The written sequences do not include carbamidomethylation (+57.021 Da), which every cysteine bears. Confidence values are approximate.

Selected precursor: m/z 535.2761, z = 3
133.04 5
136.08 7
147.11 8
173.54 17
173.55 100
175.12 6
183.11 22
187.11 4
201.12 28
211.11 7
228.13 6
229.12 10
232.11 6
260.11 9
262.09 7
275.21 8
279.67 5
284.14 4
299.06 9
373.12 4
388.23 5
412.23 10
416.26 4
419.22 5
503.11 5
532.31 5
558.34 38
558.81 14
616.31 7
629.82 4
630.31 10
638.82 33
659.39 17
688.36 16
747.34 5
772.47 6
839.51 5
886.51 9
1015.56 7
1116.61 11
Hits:
- EVVCTENLTPWKK	99%
Modifications: only the fixed ones
Monoisotopic mass: 1602.8076 Da
Precursor error: -0.7 ppm
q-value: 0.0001
From protein: GPI-anchor transamidase component PIGT (Pigt, Q8BXQ2)
Protein's organism: Mus musculus
Neutral mass: 1602.806 Da
Order not shown by the fragments: E1-V2, P10-W11
Peak labels:
ion	m/z
Imm-C(cam)	133.04
y1	147.11
a2	201.12
b2-H2O	211.11
int NL	228.13
b2	229.12
int VC-CO	232.11
int VC	260.11
int CT	262.09
y2	275.21
y4^2+	279.67
int PW	284.14
int PWK	412.23
y4	558.34
y9^2+	558.81
y10-H2O^2+	629.82
y10-NH3^2+	630.31
y10^2+	638.82
y5	659.39
y11^2+	688.36
y6	772.47
y7	886.51
y8	1015.56
y9	1116.61

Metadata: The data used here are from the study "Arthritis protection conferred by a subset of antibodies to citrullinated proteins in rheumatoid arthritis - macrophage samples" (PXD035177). The material is from Mus musculus. Experimental condition: material: macrophage protein extract; treatment: LPS stimulation overnight; dose: 500 ng/ml LPS; extract: immunoprecipitation with biotinylated monoclonal antibody. Peptides were produced with trypsin as the protease. The instrument in this experiment was Orbitrap Fusion Lumos; ions were fragmented by HCD.